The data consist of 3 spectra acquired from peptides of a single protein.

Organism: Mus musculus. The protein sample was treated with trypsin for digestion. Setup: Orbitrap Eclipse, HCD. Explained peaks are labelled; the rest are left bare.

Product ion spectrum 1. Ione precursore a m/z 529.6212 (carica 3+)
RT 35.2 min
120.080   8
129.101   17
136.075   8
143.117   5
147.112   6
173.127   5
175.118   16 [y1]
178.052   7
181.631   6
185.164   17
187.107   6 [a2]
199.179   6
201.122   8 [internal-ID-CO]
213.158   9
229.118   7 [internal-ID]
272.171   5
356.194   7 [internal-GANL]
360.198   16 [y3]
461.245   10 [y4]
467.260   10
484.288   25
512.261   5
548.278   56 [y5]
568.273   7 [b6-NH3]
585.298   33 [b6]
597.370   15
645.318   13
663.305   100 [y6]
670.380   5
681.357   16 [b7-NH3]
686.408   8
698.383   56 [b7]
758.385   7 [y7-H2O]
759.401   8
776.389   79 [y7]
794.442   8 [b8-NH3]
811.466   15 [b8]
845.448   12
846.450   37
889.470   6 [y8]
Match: DVKGANLLIDSTGQR
Estimated confidence: 99%
Close rivals: none

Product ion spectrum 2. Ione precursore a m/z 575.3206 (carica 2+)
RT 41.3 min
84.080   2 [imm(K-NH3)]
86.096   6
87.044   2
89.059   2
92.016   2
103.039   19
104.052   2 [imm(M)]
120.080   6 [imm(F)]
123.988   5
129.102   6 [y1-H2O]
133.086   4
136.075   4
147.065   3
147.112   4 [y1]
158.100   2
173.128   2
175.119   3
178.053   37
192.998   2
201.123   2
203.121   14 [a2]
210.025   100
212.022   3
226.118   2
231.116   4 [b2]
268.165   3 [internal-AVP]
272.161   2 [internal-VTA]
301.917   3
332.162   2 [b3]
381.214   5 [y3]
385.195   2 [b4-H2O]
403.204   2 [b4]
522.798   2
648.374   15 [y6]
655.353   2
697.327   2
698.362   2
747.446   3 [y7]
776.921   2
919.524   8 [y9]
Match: MVTAVPAVFSK
Estimated confidence: 99%
Close rivals: none

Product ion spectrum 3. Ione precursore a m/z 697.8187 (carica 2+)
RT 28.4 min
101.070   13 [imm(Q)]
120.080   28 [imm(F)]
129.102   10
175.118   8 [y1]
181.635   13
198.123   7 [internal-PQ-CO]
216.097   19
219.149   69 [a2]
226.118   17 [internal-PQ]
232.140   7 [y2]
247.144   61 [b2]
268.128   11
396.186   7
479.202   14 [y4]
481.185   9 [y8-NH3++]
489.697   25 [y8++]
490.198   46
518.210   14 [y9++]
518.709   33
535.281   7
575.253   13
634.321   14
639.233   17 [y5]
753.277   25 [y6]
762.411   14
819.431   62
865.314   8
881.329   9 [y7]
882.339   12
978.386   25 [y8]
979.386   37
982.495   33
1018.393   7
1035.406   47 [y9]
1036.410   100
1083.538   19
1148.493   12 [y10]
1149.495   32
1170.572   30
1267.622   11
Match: VFIGPQNC[Carbamidomethyl]SC[Carbamidomethyl]GR
Estimated confidence: 99%
Close rivals: none

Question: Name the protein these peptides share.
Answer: Mitogen-activated protein kinase kinase kinase 1 (Map3k1, P53349).

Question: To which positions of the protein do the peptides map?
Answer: VFIGPQNCSCGR (335-346), MVTAVPAVFSK (822-832), DVKGANLLIDSTGQR (1350-1364).

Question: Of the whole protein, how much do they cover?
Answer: 3% coverage, from 38 of 1493 residues.